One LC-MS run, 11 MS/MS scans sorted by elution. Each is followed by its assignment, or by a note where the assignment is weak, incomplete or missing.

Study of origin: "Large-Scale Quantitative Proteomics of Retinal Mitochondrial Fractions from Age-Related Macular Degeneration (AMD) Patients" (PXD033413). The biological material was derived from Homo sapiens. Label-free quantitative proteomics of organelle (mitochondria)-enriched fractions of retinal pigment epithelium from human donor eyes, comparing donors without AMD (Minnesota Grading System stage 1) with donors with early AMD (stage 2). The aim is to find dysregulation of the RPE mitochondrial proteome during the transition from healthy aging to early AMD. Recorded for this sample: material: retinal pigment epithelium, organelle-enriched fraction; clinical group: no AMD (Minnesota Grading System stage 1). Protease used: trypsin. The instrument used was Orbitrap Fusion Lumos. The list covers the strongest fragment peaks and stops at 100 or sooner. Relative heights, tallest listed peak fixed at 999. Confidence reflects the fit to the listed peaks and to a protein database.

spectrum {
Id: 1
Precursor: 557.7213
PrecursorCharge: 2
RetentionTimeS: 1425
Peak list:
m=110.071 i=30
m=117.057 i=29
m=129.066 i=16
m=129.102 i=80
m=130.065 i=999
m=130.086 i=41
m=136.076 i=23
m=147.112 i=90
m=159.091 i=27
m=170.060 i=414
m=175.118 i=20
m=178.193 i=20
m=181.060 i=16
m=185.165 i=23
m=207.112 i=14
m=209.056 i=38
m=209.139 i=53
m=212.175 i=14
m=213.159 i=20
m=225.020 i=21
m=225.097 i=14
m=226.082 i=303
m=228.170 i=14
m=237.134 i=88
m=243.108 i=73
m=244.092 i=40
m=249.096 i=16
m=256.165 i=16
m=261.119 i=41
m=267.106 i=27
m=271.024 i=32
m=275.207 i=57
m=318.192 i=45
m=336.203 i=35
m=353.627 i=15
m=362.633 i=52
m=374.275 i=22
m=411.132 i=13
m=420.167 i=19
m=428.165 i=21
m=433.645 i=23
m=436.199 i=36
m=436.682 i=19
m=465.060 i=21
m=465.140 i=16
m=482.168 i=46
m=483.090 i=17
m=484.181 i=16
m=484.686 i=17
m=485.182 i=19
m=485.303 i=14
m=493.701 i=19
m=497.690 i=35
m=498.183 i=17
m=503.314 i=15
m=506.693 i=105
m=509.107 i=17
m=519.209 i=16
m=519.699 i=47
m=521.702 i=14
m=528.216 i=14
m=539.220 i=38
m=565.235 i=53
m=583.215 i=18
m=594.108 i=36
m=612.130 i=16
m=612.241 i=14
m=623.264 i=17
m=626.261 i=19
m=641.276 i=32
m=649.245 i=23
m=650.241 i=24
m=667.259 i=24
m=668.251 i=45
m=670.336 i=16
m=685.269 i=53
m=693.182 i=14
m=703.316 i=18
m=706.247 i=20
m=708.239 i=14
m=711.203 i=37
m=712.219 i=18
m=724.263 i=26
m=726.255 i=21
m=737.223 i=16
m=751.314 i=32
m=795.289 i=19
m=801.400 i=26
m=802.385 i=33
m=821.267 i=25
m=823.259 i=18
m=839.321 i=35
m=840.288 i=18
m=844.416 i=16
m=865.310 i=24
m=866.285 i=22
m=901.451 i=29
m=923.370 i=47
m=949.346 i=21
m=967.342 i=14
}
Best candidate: ENWEEVKK with an iron(III) ion in place of three protons (+52.911 Da) (unlocalised), 90%
Ion assignments: y1-H2O = 129.102, y1-NH3 = 130.086, y1 = 147.112, immonium W = 159.091, b2-H2O = 226.082, b2 = 244.092, y2 = 275.207, y3 = 374.275, y7-NH3²⁺ = 484.686, y4-H2O = 485.303, y4 = 503.314, b4-H2O = 594.108, b4 = 612.130, y5-H2O = 667.259, y5-NH3 = 668.251, y5 = 685.269

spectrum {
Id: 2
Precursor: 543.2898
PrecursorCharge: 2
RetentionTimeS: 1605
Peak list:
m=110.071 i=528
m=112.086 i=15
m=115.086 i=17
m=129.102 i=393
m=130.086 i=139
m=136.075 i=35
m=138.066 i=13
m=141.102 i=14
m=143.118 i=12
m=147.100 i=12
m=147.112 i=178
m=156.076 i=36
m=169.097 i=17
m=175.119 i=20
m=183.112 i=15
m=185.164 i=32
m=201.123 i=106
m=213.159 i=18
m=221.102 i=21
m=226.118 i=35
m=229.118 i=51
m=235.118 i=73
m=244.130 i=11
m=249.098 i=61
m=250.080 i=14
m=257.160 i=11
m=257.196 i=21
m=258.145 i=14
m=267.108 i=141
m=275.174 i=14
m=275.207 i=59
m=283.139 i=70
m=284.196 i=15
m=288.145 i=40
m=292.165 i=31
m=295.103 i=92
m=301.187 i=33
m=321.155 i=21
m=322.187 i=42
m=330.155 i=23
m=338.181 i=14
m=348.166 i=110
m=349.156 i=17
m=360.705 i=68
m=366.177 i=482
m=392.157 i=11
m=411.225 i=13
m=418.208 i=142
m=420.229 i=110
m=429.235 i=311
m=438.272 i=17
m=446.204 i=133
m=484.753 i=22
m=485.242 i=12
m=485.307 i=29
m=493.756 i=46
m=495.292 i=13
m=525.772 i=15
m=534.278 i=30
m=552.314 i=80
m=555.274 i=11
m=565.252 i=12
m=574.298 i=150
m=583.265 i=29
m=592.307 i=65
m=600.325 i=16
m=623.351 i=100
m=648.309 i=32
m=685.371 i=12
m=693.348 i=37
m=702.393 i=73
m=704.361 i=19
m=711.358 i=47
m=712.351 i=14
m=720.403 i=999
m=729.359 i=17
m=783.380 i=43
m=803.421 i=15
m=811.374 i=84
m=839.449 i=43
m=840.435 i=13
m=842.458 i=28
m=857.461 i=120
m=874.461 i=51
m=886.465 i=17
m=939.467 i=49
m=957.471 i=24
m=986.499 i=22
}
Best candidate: VEHPAGGYKK, 99%
Mods: none; Cleavages seen: 9 of 9; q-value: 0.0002; Specificity: one end was not made by the enzyme; Residues whose order the peaks leave open: none
Ion assignments: immonium H = 110.071, y1-H2O = 129.102, y1-NH3 = 130.086, immonium Y = 136.075, internal-PA-CO = 141.102, y1 = 147.112, internal-PA = 169.097, a2 = 201.123, internal-PAG = 226.118, b2 = 229.118, internal-HP = 235.118, internal-EH-H2O = 249.098, y2-H2O = 257.196, internal-EH = 267.108, y2 = 275.207, internal-PAGG = 283.139, internal-YK = 292.165, a3 = 338.181, b3-H2O = 348.166, y7²⁺ = 360.705, b3 = 366.177, y8²⁺ = 429.235, y3 = 438.272, internal-PAGGY = 446.204, y9-H2O²⁺ = 484.753, y9-NH3²⁺ = 485.242, y9²⁺ = 493.756, y4 = 495.292, y5 = 552.314, internal-PAGGYK = 574.298, y6 = 623.351, b7 = 648.309, y7 = 720.403, a8 = 783.380, b8 = 811.374, y8-NH3 = 840.435, y8 = 857.461, b9 = 939.467, y9 = 986.499

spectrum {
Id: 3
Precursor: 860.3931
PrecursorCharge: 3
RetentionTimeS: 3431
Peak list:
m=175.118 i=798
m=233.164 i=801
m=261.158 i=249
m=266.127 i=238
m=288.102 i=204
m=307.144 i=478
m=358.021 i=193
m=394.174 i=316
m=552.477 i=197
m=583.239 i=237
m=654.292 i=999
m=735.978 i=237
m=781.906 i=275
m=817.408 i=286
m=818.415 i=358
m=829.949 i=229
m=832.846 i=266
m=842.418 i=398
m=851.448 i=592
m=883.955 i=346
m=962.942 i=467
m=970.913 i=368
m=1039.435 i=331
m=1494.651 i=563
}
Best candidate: FIIGAHGC(+57.02)EVPVEDREDPYSC(+57.02)K picked at isotope +1, 60%; or other, 40%
Ion assignments: a2 = 233.164, b2 = 261.158, y2 = 307.144, y3 = 394.174, y5 = 654.292, b17²⁺ = 962.942, y12 = 1494.651

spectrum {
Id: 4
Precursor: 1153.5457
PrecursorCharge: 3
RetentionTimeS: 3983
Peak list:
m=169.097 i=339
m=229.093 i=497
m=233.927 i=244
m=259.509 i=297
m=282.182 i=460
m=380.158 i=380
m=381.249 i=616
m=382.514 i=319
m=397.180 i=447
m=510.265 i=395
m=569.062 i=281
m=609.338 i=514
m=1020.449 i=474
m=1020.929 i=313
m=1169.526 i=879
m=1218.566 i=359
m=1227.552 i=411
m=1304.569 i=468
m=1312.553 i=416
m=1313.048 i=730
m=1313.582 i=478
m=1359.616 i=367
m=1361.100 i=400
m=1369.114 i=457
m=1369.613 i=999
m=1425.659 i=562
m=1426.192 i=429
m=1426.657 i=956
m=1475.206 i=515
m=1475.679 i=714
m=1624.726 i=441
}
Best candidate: NNPAIVIIGNNGQIHYDHQN(-17.03)DGASQALASC(+57.02)QR, 10%; or NNPAIVIIGNNGQIHYDHQNDGASQALASC(+57.02)Q(-17.03)R, 10%; or NNPAIVIIGNNGQIHYDHQ(-17.03)NDGASQALASC(+57.02)QR, 10%; or NNPAIVIIGNNGQIHYDHQNDGASQ(-17.03)ALASC(+57.02)QR, 5%; or other, 65%
Localization is not certain.
Ion assignments for the leading candidate: b2 = 229.093, internal-PAI = 282.182, b4-NH3 = 380.158, internal-PAIV = 381.249, b4 = 397.180, b5 = 510.265, b6 = 609.338, y18²⁺ = 1020.929, y24²⁺ = 1312.553, y24²⁺+i = 1313.048, y25²⁺ = 1369.114, y25²⁺+i = 1369.613, y26²⁺ = 1425.659, y27²⁺ = 1475.206

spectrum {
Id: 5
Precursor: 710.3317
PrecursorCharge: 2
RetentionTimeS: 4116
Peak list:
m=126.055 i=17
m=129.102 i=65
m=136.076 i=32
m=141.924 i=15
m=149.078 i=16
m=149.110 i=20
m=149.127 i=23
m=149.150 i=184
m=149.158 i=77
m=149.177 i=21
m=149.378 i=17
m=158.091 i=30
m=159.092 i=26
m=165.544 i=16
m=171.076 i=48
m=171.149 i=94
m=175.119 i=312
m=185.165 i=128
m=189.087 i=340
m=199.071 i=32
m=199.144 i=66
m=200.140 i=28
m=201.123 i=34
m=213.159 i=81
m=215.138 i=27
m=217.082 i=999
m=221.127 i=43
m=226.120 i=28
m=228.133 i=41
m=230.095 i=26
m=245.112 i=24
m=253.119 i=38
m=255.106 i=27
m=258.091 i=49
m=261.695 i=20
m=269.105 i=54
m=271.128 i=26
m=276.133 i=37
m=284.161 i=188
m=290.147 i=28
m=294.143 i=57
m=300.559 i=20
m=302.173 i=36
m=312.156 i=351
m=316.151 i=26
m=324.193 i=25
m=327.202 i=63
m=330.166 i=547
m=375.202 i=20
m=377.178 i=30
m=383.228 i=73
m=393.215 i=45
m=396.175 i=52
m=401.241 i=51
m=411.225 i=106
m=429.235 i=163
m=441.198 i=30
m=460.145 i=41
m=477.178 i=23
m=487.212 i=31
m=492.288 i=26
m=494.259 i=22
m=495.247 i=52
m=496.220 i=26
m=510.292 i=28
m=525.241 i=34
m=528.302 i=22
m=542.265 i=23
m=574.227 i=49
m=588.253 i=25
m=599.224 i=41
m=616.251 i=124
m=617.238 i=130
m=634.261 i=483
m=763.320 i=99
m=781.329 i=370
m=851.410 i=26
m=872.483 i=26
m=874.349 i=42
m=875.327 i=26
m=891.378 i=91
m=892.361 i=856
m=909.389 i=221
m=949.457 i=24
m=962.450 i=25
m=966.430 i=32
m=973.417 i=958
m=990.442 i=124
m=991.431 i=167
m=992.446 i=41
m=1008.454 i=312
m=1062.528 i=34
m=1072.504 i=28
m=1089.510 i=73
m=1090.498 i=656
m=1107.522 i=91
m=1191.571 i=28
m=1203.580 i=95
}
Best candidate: SEIVVQ(-17.03)FPC(+57.02)SDR, 75%; or other, 25%
Ion assignments: y1-NH3 = 158.091, internal-VV-CO = 171.149, y1 = 175.119, internal-IV-CO = 185.165, a2 = 189.087, b2-H2O = 199.071, internal-VV = 199.144, internal-IV = 213.159, b2 = 217.082, internal-PC(+57.02)-CO = 230.095, internal-PC(+57.02) = 258.091, y2 = 290.147, a3 = 302.173, b3-H2O = 312.156, b3 = 330.166, y3 = 377.178, a4 = 401.241, b4-H2O = 411.225, b4 = 429.235, y8-H2O²⁺ = 487.212, y8²⁺ = 496.220, b5-H2O = 510.292, b5 = 528.302, y5-H2O = 616.251, y5-NH3 = 617.238, y5 = 634.261, y6-H2O = 763.320, y6 = 781.329, y7-H2O = 874.349, y7-NH3 = 875.327, y7 = 892.361, y8-H2O = 973.417, y8 = 991.431, y9 = 1090.498, y10 = 1203.580

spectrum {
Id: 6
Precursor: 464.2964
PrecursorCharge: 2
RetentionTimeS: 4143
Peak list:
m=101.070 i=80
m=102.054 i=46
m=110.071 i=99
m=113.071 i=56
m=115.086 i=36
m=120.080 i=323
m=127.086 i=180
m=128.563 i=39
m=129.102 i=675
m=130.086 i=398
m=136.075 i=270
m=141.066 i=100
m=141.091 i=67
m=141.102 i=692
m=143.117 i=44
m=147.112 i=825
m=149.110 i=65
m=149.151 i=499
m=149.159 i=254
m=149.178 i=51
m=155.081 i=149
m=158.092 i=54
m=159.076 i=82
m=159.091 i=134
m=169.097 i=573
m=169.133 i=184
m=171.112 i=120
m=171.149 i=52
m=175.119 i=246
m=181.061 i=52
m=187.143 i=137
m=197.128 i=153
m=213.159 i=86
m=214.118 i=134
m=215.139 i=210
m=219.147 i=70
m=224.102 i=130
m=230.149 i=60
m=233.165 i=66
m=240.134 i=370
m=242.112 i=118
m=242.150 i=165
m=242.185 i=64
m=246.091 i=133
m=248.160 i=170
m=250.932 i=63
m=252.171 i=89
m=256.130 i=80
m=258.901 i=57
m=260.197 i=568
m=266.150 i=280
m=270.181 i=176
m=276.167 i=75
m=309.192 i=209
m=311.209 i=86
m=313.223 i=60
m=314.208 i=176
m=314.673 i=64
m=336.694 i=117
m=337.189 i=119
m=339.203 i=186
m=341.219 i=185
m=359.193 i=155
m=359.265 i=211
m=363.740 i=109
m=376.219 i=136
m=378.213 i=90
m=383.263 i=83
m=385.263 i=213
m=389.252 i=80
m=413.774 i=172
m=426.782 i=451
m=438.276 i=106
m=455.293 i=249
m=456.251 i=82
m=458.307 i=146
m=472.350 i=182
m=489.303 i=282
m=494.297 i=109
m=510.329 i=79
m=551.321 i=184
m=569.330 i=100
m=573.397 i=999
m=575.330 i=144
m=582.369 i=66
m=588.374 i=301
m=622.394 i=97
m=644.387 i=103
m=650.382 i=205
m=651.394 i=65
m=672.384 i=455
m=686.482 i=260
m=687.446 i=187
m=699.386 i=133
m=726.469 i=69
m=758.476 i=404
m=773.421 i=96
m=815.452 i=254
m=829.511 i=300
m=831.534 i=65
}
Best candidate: GTT(-18.01)ITLVLK, 85%; or other, 15%
Mods: dehydration on T3; Cleavages seen: 7 of 8; Residues whose order the peaks leave open: G1-T2
Ion assignments: y1-H2O = 129.102, y1-NH3 = 130.086, b2-H2O = 141.066, y1 = 147.112, b2 = 159.076, a3 = 214.118, b3-H2O = 224.102, b3 = 242.112, y2-H2O = 242.185, y2 = 260.197, internal-TLV = 314.208, b4-H2O = 337.189, y3 = 359.265, y7²⁺ = 385.263, y8-H2O²⁺ = 426.782, parent-H2O²⁺ = 455.293, y4 = 472.350, b6-H2O = 551.321, b6 = 569.330, y5 = 573.397, b7-H2O = 650.382, y6 = 686.482

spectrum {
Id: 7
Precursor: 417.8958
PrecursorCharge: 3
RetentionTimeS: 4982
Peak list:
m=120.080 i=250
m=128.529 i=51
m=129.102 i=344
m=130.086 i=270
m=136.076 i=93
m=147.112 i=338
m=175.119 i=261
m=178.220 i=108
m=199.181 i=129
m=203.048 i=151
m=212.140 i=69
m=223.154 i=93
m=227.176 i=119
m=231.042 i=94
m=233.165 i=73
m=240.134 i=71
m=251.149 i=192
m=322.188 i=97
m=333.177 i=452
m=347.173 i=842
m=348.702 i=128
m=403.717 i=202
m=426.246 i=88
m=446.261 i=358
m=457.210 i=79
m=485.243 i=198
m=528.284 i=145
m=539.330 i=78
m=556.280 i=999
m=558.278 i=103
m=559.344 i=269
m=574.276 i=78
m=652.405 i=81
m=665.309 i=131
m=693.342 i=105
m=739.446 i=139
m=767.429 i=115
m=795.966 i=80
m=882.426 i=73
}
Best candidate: M(+15.99)E(-18.01)LLAHLLGEK, 85%; or other, 15%
Mods: oxidation on M1 and dehydration on E2; Cleavages seen: 6 of 10; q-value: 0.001; Residues whose order the peaks leave open: M1-L4, G9-E10
Ion assignments: y1-H2O = 129.102, y1-NH3 = 130.086, y1 = 147.112, internal-LL-CO = 199.181, internal-HL-CO = 223.154, internal-LL = 227.176, internal-HL = 251.149, internal-LAH = 322.188, y3 = 333.177, b6²⁺ = 347.173, y6²⁺ = 348.702, b7²⁺ = 403.717, y4 = 446.261, b4 = 485.243, a5 = 528.284, b5 = 556.280, y5 = 559.344, b6 = 693.342

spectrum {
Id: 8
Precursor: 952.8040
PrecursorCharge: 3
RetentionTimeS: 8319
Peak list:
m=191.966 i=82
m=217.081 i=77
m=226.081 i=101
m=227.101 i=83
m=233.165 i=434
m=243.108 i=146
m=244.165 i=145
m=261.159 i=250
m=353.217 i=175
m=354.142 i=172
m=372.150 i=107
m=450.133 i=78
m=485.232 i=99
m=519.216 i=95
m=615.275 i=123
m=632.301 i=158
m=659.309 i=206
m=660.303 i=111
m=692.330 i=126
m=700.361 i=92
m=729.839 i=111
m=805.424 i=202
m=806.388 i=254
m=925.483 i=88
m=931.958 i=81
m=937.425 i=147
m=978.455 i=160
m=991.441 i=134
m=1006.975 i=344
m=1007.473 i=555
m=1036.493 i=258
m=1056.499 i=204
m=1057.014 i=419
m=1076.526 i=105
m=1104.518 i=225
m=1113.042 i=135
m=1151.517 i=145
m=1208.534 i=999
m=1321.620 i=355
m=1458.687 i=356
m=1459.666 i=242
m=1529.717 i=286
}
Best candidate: LFENQLVGPESIAHIGDVMFTGTAD(-18.01)GR, 45%; or LFENQLVGPESIAHIGDVMFT(-18.01)GTADGR, 20%; or LFENQLVGPESIAHIGDVMFTGT(-18.01)ADGR, 20%
Localization is not certain.
Ion assignments for the leading candidate: internal-ES = 217.081, internal-AD(-18.01)G = 226.081, internal-PE = 227.101, a2 = 233.165, internal-NQ = 243.108, b2 = 261.159, internal-ENQ-H2O = 354.142, internal-ENQ = 372.150, internal-ENQL = 485.232, internal-FENQ = 519.216, b5-NH3 = 615.275, b5 = 632.301, y7 = 659.309, y14²⁺ = 729.839, y8 = 806.388, y9 = 937.425, y19²⁺ = 978.455, y20²⁺ = 1006.975, y20²⁺+i = 1007.473, y10 = 1036.493, y21²⁺ = 1056.499, y22²⁺ = 1113.042, y11 = 1151.517, y12 = 1208.534, y13 = 1321.620, y14 = 1458.687, y15 = 1529.717

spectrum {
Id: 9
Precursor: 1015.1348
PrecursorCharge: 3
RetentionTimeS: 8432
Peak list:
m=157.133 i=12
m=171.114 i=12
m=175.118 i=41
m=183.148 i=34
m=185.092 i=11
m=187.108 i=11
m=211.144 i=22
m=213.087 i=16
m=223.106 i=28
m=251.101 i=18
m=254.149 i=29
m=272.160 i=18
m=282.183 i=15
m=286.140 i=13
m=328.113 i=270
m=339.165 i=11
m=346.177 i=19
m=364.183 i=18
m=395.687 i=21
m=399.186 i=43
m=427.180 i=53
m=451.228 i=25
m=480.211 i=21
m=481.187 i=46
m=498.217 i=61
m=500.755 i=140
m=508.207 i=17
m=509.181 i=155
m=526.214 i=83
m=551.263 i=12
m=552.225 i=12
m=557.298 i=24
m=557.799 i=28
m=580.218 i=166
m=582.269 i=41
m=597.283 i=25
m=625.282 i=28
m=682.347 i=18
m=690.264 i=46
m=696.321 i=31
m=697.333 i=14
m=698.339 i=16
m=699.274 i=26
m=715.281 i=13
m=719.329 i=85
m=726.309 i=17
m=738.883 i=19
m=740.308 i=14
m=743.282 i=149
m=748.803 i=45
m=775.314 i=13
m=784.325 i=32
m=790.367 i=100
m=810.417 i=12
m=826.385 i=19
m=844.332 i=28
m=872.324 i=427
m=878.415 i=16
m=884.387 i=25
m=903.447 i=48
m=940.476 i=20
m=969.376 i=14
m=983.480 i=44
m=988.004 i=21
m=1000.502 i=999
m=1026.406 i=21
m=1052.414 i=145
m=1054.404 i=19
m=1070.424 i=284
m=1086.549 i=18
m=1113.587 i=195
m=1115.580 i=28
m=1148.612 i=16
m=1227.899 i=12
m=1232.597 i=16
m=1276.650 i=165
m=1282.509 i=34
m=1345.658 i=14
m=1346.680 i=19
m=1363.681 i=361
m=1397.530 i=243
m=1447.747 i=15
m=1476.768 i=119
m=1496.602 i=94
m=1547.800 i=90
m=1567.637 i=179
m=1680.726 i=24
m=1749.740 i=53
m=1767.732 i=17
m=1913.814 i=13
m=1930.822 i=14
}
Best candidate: C(+39.99)VEHAYEPTPDDVAISYLPLAHMFER, 70%; or other, 30%
Ion assignments: internal-VA = 171.114, y1 = 175.118, internal-LP-CO = 183.148, internal-PD-CO = 185.092, internal-LP = 211.144, internal-PD = 213.087, internal-SY-CO = 223.106, internal-SY = 251.101, internal-AIS-H2O = 254.149, internal-AIS = 272.160, internal-PLA = 282.183, internal-DVA = 286.140, internal-PDD = 328.113, y6²⁺ = 395.687, internal-PDDV = 427.180, y3 = 451.228, a4 = 481.187, internal-PDDVA = 498.217, y8²⁺ = 500.755, b4 = 509.181, internal-PTPDD = 526.214, a5 = 552.225, y9²⁺ = 557.298, y9²⁺+i = 557.799, b5 = 580.218, y4 = 582.269, internal-PTPDDV = 625.282, y11²⁺ = 682.347, b12-H2O²⁺ = 690.264, b12²⁺ = 699.274, y5 = 719.329, y12²⁺ = 738.883, b6 = 743.282, b13²⁺ = 748.803, b14-H2O²⁺ = 775.314, b14²⁺ = 784.325, y6 = 790.367, a7 = 844.332, b7 = 872.324, b16²⁺ = 884.387, y7 = 903.447, b8 = 969.376, y8-NH3 = 983.480, y8 = 1000.502, b9-H2O = 1052.414, b9 = 1070.424, y19²⁺ = 1086.549, y9 = 1113.587, y21²⁺ = 1232.597, y10 = 1276.650, b11 = 1282.509, y11 = 1363.681, b12 = 1397.530, y12 = 1476.768, b13 = 1496.602, y13 = 1547.800, b14 = 1567.637, b15 = 1680.726, b16-H2O = 1749.740, b17 = 1930.822

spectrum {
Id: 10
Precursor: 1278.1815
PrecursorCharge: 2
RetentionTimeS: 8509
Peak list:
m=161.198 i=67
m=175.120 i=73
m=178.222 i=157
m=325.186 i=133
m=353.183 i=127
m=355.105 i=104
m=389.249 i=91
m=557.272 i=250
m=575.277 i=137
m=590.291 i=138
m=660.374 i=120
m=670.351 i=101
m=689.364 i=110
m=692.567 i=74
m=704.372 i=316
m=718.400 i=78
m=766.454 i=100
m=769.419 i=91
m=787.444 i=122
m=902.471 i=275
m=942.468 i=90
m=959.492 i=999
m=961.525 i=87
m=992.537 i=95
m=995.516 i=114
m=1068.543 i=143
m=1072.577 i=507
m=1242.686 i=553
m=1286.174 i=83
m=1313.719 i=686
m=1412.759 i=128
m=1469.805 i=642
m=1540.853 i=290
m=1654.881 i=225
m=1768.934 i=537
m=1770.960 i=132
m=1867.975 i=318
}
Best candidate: EAGLFGLVNNAGVAGIIGPTPW(+31.99)LTR, 85%; or other, 15%
Mods: dioxidation on W22; Cleavages seen: 14 of 24; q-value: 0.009; Residues whose order the peaks leave open: E1-G6, G12-V13, G15-I16, P19-T20, P21-W22, L23-T24
Ion assignments: y1 = 175.120, b4-H2O = 353.183, y3 = 389.249, b6-H2O = 557.272, b6 = 575.277, y4-NH3 = 590.291, b7-H2O = 670.351, y5 = 704.372, b8-H2O = 769.419, b8 = 787.444, y7 = 902.471, y8-NH3 = 942.468, y8 = 959.492, b11-H2O = 1068.543, y9 = 1072.577, y11 = 1242.686, y12 = 1313.719, y14 = 1469.805, y15 = 1540.853, y16 = 1654.881, y17 = 1768.934, y18 = 1867.975

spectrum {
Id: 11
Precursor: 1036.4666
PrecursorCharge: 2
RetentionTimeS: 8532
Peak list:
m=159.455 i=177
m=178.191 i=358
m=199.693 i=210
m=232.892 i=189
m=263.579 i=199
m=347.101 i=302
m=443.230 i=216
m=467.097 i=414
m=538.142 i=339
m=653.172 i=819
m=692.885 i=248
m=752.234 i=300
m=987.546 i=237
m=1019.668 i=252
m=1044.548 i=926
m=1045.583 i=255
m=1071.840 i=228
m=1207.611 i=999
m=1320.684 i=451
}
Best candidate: C(+39.99)YC(+57.02)ADVIYPMAVVATAER, 40%; or other, 60%
Ion assignments: internal-C(+57.02)AD = 347.101, b3 = 467.097, b4 = 538.142, b5 = 653.172, b6 = 752.234, y10 = 1044.548, y11 = 1207.611, y12 = 1320.684